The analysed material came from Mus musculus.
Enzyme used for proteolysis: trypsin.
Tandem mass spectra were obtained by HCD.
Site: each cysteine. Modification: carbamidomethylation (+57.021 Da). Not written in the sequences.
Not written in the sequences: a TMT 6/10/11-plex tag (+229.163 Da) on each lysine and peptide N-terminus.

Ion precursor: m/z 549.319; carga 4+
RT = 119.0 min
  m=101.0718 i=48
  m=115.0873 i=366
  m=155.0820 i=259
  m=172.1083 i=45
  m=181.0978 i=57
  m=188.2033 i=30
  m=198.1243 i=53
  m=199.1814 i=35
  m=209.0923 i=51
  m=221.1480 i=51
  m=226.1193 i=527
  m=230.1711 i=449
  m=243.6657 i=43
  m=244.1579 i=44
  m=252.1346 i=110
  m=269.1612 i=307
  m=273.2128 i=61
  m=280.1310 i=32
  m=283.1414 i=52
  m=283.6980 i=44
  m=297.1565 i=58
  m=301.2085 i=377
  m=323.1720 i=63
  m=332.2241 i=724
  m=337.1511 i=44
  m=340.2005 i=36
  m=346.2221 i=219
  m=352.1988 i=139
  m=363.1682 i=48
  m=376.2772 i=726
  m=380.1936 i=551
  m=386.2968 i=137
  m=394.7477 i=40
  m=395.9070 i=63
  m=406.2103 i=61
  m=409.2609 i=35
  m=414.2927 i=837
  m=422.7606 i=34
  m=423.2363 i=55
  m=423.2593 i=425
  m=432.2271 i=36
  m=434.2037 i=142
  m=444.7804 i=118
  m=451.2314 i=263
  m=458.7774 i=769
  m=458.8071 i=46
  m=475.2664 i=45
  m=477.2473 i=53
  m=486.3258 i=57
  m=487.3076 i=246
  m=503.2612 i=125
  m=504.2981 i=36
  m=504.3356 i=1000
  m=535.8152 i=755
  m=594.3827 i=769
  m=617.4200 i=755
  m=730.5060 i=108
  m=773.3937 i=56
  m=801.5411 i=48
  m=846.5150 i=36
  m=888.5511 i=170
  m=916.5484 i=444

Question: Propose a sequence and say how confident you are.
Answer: {"ALPT[Phospho]PPGAPGPQAILQK": "confident, 99%"}

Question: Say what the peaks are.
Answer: 101.0718 immonium Q | 155.0820 PG internal | 198.1243 PQ-CO internal | 226.1193 PQ internal | 230.1711 whole tag | 244.1579 y2-NH3^2 | 252.1346 PPG internal | 273.2128 a1 | 283.1414 GPQ internal | 297.1565 PQA internal | 301.2085 b1 | 323.1720 PPGA internal | 376.2772 y1 | 380.1936 PGPQ internal | 386.2968 a2 | 414.2927 b2 | 451.2314 PGPQA internal | 477.2473 PPGAPG internal | 486.3258 y2-H2O | 487.3076 y2-NH3 | 504.3356 y2 | 594.3827 b4-H3PO4 | 617.4200 y3 | 730.5060 y4 | 801.5411 y5 | 916.5484 b8-H3PO4

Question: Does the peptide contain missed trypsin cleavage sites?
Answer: The peptide contains none.

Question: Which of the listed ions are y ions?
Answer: y1, y2, y3, y4 and y5.